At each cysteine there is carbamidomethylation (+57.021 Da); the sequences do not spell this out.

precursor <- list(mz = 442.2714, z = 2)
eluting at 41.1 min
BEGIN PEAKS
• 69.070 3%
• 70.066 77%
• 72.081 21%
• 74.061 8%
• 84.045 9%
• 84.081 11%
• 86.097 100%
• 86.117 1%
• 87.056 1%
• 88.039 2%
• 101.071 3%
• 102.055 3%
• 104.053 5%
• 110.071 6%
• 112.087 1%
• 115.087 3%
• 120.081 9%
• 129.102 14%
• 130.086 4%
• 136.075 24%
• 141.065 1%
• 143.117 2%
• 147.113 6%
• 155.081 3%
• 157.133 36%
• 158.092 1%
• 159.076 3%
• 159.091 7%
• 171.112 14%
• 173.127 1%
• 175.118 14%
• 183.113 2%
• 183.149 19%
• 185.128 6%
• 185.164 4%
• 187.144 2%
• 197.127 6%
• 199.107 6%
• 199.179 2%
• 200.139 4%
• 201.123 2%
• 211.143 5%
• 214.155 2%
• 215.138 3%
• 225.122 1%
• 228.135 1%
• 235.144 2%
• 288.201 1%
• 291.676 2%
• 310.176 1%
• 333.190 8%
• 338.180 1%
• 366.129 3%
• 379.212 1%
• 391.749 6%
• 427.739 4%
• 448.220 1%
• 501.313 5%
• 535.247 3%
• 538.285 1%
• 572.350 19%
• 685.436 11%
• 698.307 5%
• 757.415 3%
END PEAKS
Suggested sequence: TPIANLVR (0.98)
Modifications: none
Molecular formula: C39H70N12O11
Precursor mass error: -0.5 ppm
Explained intensity: 66%
Bond coverage: 5 of 7
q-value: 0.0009
Protein: Photosystem I P700 chlorophyll a apoprotein A2 (psaB, G9FI91)
Protein positions: 685-692
Measured neutral mass: 882.528 Da
Order taken from the database: N5-V7
Ion assignments: 70.066: imm. P; 72.081: imm. V; 74.061: a1; 86.097: imm. L/I; 87.056: imm. N; 112.087: imm. R-NH3; 157.133: int. IA-CO; 158.092: y1-NH3; 171.112: a2; 175.118: y1; 183.149: int. PI-CO; 185.128: int. IA; 199.107: b2; 200.139: int. NL-CO; 211.143: int. PI; 228.135: int. NL; 391.749: y7^2; 501.313: y4; 572.350: y5; 685.436: y6

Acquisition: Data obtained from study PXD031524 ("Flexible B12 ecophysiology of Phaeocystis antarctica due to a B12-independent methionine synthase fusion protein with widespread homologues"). Organism of origin: Phaeocystis antarctica. Peptides were produced with trypsin as the protease. Measurements were performed with Q Exactive as the instrument.